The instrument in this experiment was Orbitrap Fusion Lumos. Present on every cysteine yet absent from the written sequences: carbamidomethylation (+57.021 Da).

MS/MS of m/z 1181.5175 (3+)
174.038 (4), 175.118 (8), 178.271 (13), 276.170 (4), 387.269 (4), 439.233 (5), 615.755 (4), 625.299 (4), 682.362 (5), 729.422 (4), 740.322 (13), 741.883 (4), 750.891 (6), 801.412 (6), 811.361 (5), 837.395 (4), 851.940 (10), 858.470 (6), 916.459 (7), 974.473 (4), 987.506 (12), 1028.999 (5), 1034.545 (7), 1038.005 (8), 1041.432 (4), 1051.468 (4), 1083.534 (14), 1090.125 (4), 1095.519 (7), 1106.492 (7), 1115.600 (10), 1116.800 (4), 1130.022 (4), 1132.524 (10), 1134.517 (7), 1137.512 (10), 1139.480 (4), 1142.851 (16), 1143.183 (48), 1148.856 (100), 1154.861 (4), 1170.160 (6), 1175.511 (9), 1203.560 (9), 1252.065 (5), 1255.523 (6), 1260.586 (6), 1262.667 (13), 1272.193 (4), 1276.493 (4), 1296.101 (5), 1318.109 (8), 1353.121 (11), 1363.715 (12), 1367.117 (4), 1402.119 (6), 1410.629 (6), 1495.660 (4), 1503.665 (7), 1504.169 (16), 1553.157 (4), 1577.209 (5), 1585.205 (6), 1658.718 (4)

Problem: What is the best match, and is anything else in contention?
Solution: KFYGEDANNFS(ph)DQDETTHTFKEENVELVR - high, 99%

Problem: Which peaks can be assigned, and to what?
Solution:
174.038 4 unknown
175.118 8 y1
178.271 13 unknown
276.170 4 b2
387.269 4 y3
439.233 5 b3
615.755 4 unknown
625.299 4 b5
682.362 5 y11(2+)
729.422 4 y6
740.322 13 b6
741.883 4 y12-18(2+)
750.891 6 y12(2+)
801.412 6 y13(2+)
811.361 5 b7
837.395 4 unknown
851.940 10 y14(2+)
858.470 6 y7
916.459 7 y15(2+)
974.473 4 unknown
987.506 12 y8
1028.999 5 y17-18(2+)
1034.545 7 unknown
1038.005 8 y17(2+)
1041.432 4 b18-98(2+)
1051.468 4 unknown
1083.534 14 unknown
1090.125 4 unknown
1095.519 7 y18(2+)
1106.492 7 unknown
1115.600 10 y9
1116.800 4 unknown
1130.022 4 y19-98(2+)
1132.524 10 unknown
1134.517 7 unknown
1137.512 10 unknown
1139.480 4 unknown
1142.851 16 unknown
1143.183 48 unknown
1148.856 100 prec-98(3+)
1154.861 4 unknown
1170.160 6 unknown
1175.511 9 prec-18(3+)
1203.560 9 y20-98(2+)
1252.065 5 unknown
1255.523 6 b11-98
1260.586 6 y21-98(2+)
1262.667 13 y10
1272.193 4 unknown
1276.493 4 unknown
1296.101 5 unknown
1318.109 8 unknown
1353.121 11 y23-98(2+)
1363.715 12 y11
1367.117 4 unknown
1402.119 6 y23(2+)
1410.629 6 y24-98(2+)
1495.660 4 unknown
1503.665 7 y26-98(2+)
1504.169 16 y26-98(2+) M+1
1553.157 4 unknown
1577.209 5 unknown
1585.205 6 y27-98(2+)
1658.718 4 y28-98(2+)

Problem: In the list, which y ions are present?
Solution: y1, y3, y6, y7, y8, y9, y10, y11, y12, y13, y14, y15, y17, y18 and y23.